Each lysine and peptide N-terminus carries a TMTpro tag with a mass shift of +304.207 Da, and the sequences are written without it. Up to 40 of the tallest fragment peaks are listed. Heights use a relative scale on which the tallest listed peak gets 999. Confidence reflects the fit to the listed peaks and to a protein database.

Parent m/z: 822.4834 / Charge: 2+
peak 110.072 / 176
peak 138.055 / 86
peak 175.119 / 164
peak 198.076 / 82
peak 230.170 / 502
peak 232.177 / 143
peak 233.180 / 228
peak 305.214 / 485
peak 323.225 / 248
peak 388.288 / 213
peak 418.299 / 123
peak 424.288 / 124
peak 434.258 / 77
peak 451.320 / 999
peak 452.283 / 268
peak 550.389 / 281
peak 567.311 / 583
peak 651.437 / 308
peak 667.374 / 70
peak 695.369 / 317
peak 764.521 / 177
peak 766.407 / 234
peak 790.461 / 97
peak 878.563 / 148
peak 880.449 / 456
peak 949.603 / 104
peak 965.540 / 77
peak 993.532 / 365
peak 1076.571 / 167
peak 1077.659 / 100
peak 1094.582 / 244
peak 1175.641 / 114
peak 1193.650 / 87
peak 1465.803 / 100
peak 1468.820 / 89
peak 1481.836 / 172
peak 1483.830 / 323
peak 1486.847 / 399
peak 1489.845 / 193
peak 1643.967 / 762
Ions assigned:
451.320 → y1+ +K
550.389 → y2+ +V
651.437 → y3+ +T
764.521 → y4+ +L
878.563 → y5+ +N
949.603 → y6+ +A
1077.659 → y7+ +Q
452.283 → b1+ +F
567.311 → b2+ +D
695.369 → b3+ +Q
766.407 → b4+ +A
880.449 → b5+ +N
993.532 → b6+ +L
1094.582 → b7+ +T
1193.650 → b8+ +V
1076.571 → b7-H2O+
1175.641 → b8-H2O+
424.288 → a1+
667.374 → a3+
965.540 → a6+
1643.967 → precursor+
305.214 → cleaved tag
Possible sequences: {"FDQANLTVK": "99%"}
Mods: only the fixed ones | Molecular formula: C62[13C]14H124N14[15N]4O21 | Theoretical neutral mass: 1642.9540 Da | Mass error: -1.0 ppm | Share of listed intensity explained: 65% | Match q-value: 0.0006 | From protein: Galectin-1 (LGALS1, P09382) | Neutral mass: 1642.952 Da | Residues whose order the peaks leave open: none

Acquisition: The sample material stems from Homo sapiens. Digestion of the proteins employed trypsin. What were the spectra measured on? Q Exactive HF-X. Processing: isotope clusters collapsed and converted to charge 1; other peaks left as measured.